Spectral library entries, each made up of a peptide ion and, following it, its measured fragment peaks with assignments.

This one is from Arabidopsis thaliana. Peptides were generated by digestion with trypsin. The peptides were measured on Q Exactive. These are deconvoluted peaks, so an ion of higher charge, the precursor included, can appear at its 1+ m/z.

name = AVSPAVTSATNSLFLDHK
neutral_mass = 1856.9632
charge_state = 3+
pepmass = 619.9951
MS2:
143.118 : 36 a2
169.097 : 21
171.112 : 28 b2
183.149 : 6
185.092 : 6
211.144 : 34
256.128 : 17 internal SPA
266.160 : 8 y2-H2O
268.165 : 7 internal PAV
282.181 : 6
284.171 : 7 y2
324.226 : 6
381.248 : 13
395.264 : 11
441.070 : 9
512.281 : 8 y4
520.244 : 8
534.615 : 8
646.351 : 100
656.397 : 34
659.349 : 31 y5
676.819 : 6
745.419 : 61
755.468 : 18
772.433 : 7 y6
801.421 : 20
836.458 : 5
844.496 : 49
859.465 : 23 y7
915.524 : 71
973.500 : 9 y8
997.471 : 7
1028.609 : 46
1125.659 : 17
1232.625 : 13 y11
1238.742 : 25
1333.673 : 62 y12
1370.761 : 6
1432.740 : 32 y13
1503.779 : 33 y14
Match probability: 99%

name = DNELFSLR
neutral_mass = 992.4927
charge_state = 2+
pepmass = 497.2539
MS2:
120.081 : 2 imm. F
129.054 : 7
129.101 : 2
134.208 : 2
139.313 : 2
140.445 : 2
163.511 : 2
175.118 : 9 y1
185.055 : 16
186.642 : 2
186.649 : 3
195.642 : 2
202.081 : 4 a2
213.050 : 13 b2-NH3
230.076 : 22 b2
267.923 : 3
284.693 : 3
309.202 : 3
324.081 : 3
330.180 : 3
341.108 : 3 b3-H2O
342.092 : 11 b3-NH3
359.119 : 8 b3
375.234 : 21 y3
409.170 : 3
427.181 : 8
472.203 : 5 b4
479.084 : 3
499.960 : 3
522.302 : 100 y4
598.912 : 3
635.385 : 48 y5
665.816 : 3
744.845 : 3
764.428 : 28 y6
Match probability: 99%